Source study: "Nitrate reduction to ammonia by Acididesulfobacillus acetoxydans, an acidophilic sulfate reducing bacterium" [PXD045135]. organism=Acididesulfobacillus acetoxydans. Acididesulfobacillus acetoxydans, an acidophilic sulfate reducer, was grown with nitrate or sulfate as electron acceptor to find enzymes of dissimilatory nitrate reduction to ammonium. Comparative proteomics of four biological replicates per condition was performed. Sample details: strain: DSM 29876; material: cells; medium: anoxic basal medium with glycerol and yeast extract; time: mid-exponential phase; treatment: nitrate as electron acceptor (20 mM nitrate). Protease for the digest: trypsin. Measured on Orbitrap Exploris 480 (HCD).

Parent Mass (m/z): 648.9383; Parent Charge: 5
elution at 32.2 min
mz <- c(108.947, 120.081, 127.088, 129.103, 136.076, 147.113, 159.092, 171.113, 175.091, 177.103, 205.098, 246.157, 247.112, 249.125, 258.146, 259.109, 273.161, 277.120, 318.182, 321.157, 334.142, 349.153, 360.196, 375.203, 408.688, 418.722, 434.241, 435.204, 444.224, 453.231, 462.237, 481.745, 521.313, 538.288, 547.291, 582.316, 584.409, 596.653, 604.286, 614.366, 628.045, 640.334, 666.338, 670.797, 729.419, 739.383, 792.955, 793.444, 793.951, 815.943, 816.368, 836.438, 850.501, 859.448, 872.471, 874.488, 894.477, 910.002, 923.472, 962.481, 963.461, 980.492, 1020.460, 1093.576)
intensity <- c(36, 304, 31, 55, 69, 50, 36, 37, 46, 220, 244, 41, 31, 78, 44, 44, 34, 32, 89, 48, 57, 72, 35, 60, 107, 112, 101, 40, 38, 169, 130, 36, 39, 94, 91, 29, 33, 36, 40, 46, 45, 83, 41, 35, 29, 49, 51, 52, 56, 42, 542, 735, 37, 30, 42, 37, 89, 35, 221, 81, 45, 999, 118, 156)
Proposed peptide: FKNKEQDYTWIPAADYVQVMNDPVLKK
Probability: 60%
Runners-up: n/a
Measured neutral mass: 3239.655 Da
What each peak is: y1 (147.11) | y5 (584.41) | y16++ (894.48) | y16+++ (596.65) | y1-H2O (129.10) | imm. F (120.08) | imm. Y (136.08) | imm. W (159.09)
Likely also present: EFGFPDEWNR (2+, m/z 648.79): b2 (277.12) | b3 (334.14) | y4 (604.29) | y6 (816.37) | y8 (1020.46)